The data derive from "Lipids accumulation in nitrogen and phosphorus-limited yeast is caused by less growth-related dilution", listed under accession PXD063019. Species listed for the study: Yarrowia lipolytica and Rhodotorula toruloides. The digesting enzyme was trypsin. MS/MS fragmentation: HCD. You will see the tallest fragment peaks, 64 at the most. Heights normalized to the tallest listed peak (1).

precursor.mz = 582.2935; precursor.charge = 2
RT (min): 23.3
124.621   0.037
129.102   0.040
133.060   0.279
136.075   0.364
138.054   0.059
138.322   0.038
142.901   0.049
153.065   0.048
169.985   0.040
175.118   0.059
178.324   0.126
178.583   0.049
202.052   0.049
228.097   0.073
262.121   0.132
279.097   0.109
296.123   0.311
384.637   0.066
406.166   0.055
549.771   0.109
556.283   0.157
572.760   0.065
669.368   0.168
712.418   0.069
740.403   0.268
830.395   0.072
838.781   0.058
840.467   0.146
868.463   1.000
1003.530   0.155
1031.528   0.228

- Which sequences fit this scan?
  VRNGEIAQYN (confidence 0.99)

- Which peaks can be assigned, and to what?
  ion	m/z
y1	133.060
y2	296.123
b5	556.283
b6	669.368
b7	740.403
b8	868.463
b9	1031.528
y2-17	279.097
a8	840.467
a9	1003.530
immonium Y	136.075